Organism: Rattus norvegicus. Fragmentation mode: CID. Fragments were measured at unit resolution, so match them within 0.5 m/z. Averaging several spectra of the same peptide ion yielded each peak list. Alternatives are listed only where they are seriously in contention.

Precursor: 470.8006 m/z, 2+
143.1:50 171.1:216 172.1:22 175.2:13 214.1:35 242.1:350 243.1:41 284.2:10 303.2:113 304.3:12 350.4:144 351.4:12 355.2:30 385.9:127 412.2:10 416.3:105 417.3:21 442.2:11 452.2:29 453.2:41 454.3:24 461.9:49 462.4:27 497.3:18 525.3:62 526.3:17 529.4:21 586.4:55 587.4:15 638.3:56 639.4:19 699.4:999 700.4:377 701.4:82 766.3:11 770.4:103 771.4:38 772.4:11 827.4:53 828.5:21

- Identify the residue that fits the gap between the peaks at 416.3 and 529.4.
  Gap 113.1: leucine or isoleucine (L/I), residue mass 113.1.

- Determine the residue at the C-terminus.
  Arginine (R)

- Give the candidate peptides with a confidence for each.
  QILGLIQR
Match confidence: very likely, 90%
Other possibilities: IQLGLIQR (long shot, 5%)
The peaks leave doubt about the order of one residue pair.

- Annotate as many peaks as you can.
  * 214.1 = a_2
* 242.1 = b_2
* 303.2 = y_2
* 350.4 = y_6^2+
* 355.2 = b_3
* 412.2 = b_4
* 416.3 = y_3
* 417.3 = y_3 isotope
* 461.9 = parent-18^2+
* 525.3 = b_5
* 526.3 = b_5 isotope
* 529.4 = y_4
* 586.4 = y_5
* 587.4 = y_5 isotope
* 638.3 = b_6
* 639.4 = b_6 isotope
* 699.4 = y_6
* 700.4 = y_6 isotope

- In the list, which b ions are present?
  b2, b3, b4, b5 and b6.

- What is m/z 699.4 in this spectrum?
  For m/z 699.4, the assignment is y_6: the last 6 residues (LGLIQR), charge 1+.

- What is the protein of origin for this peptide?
  Protein CFAP20DC (Cfap20dc, Q4V7B1), residues 67 to 74.